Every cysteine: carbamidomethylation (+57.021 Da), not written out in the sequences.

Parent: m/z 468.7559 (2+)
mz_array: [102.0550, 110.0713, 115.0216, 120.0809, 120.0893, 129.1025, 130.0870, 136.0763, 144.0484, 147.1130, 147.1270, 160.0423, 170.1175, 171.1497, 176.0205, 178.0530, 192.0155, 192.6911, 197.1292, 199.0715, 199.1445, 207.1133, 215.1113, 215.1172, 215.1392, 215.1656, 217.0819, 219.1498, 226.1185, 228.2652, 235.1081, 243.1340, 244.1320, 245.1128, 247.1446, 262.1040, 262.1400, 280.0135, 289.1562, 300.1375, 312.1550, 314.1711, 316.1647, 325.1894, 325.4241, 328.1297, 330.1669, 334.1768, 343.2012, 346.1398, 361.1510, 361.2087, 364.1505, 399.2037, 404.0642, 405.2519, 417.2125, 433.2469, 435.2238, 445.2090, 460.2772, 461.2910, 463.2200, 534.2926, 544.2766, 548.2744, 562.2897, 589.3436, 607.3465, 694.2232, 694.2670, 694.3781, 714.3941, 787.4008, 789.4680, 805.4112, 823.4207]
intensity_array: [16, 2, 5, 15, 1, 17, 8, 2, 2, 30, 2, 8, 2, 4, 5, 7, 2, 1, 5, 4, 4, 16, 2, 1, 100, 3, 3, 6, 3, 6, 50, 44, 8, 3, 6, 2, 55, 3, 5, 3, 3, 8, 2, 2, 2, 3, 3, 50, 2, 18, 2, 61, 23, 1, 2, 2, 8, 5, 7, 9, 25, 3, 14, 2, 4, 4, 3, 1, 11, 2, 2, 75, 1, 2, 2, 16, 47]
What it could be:
#1 IESFVVDK: 99%
Modifications: none
Calculated mass: 935.4964 Da
Bonds covered: 7 of 7
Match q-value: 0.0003
Precursor neutral mass: 935.497 Da
Residues the ladder does not order: none
Ion assignments:
215.1392 → a(2)
694.3781 → y(6)
361.2087 → y(3)
262.1400 → y(2)
334.1768 → int SFV
235.1081 → int SF
823.4207 → y(7)
243.1340 → b(2)
147.1130 → y(1)
460.2772 → y(4)
364.1505 → int ESF
346.1398 → int ESF-H2O
129.1025 → y(1)-H2O
207.1133 → int SF-CO
102.0550 → immonium E
805.4112 → y(7)-H2O
120.0809 → immonium F
463.2200 → int ESFV
607.3465 → y(5)
130.0870 → y(1)-NH3
314.1711 → int VVD
244.1320 → y(2)-H2O
247.1446 → int FV
219.1498 → int FV-CO
433.2469 → int SFVV
199.1445 → int VV
171.1497 → int VV-CO
199.0715 → int ES-H2O
330.1669 → b(3)
312.1550 → b(3)-H2O
245.1128 → y(2)-NH3
217.0819 → int ES
343.2012 → y(3)-H2O
316.1647 → int SFV-H2O

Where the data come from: This one is from Temnothorax nylanderi. Protease for the digest: trypsin. Instrument used: Q Exactive HF. Fragmentation used: HCD.